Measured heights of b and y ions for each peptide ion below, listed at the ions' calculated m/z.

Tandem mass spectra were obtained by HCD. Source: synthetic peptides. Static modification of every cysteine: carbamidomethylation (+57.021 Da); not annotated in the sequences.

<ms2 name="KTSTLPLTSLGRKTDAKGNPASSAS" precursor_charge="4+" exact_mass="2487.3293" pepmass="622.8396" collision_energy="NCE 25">
<mz>106.05 177.09 230.15 264.12 314.69 351.15 531.31 550.32 600.35 617.31 619.36 653.35 657.37 713.40 723.87 741.45 742.41 753.74 771.42 780.41 787.42 795.10 800.46 823.93 874.45 979.52</mz>
<ab>42 20 3 4 7 4 14 3 4 49 4 6 13 28 4 6 38 3 76 4 10 100 7 8 7 6</ab>
<annotation>"y1" "y2" "b2" "y3" "b6^2" "y4" "b5" "b11^2" "b17^3" "y13^2" "b18^3" "y20^3" "b19^3" "b21^3" "y15^2" "b7" "b22^3" "y23^3" "b23^3" "y16^2" "y24^3" "b24^3" "b15^2" "y17^2" "y18^2" "y20^2"</annotation>
</ms2>

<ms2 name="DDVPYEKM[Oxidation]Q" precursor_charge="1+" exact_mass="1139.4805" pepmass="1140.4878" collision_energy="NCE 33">
<mz>147.08 231.06 294.11 330.13 422.21 427.18 551.25 590.25 714.31 719.29 811.37 847.38 910.43 994.42 1025.46</mz>
<ab>3 8 38 26 71 25 28 7 5 16 100 3 16 10 3</ab>
<annotation>"y1" "b2" "y2" "b3" "y3" "b4" "y4" "b5" "y5" "b6" "y6" "b7" "y7" "b8" "y8"</annotation>
</ms2>

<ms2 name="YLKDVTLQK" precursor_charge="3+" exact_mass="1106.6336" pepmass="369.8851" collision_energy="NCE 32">
<mz>138.09 147.11 194.63 245.16 260.64 275.17 277.15 360.70 388.26 405.25 416.25 472.79 489.30 520.28 588.37 619.34 703.40 720.39 831.49</mz>
<ab>2 86 6 4 8 92 22 2 100 6 49 6 76 65 25 18 71 6 14</ab>
<annotation>"y2^2" "y1" "y3^2" "y4^2" "b4^2" "y2" "b2" "b6^2" "y3" "b3" "y7^2" "y8^2" "y4" "b4" "y5" "b5" "y6" "b6" "y7"</annotation>
</ms2>

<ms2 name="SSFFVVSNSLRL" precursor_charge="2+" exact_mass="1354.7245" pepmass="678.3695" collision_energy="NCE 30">
<mz>175.07 288.20 322.14 401.29 469.21 488.32 568.28 602.36 667.34 689.39 788.46 887.53 1034.60 1181.67</mz>
<ab>3 7 25 4 19 7 12 13 2 65 100 59 32 3</ab>
<annotation>"b2" "y2" "b3" "y3" "b4" "y4" "b5" "y5" "b6" "y6" "y7" "y8" "y9" "y10"</annotation>
</ms2>

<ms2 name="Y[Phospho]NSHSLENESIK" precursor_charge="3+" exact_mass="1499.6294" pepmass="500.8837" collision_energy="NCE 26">
<mz>147.11 260.20 347.23 358.08 360.18 456.17 476.27 528.77 572.29 577.71 590.31 629.31 669.20 719.36 782.29 832.44 911.33 919.47</mz>
<ab>28 3 21 22 3 7 20 21 100 3 69 53 13 45 18 4 11 16</ab>
<annotation>"y1" "y2" "y3" "b2" "y6^2" "b7^2" "y4" "y9^2" "y10^2" "b9^2" "y5" "y11^2" "b5" "y6" "b6" "y7" "b7" "y8"</annotation>
</ms2>

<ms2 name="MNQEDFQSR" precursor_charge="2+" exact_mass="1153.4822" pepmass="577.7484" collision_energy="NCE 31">
<mz>175.12 246.09 262.15 374.15 390.21 455.21 537.28 652.30 781.35 909.41 1023.45</mz>
<ab>21 43 34 15 34 7 67 92 100 95 47</ab>
<annotation>"y1" "b2" "y2" "b3" "y3" "y7^2" "y4" "y5" "y6" "y7" "y8"</annotation>
</ms2>

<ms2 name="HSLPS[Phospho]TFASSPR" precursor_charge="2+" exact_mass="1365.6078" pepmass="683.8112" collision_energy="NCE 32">
<mz>175.12 225.10 272.17 338.18 446.24 515.22 517.27 664.34 765.39 1029.44 1229.56</mz>
<ab>17 100 6 49 5 8 6 7 10 7 7</ab>
<annotation>"y1" "b2" "y2" "b3" "y4" "y9^2" "y5" "y6" "y7" "y9" "y11"</annotation>
</ms2>

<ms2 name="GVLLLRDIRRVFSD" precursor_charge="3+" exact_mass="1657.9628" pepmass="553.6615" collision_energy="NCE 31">
<mz>157.10 270.18 383.27 390.21 440.78 518.83 582.32 623.31 638.86 695.40 751.94 880.56</mz>
<ab>38 100 31 19 2 24 29 17 33 36 69 5</ab>
<annotation>"b2" "b3" "b4" "y6^2" "b8^2" "b9^2" "y9^2" "y5" "y10^2" "y11^2" "y12^2" "b8"</annotation>
</ms2>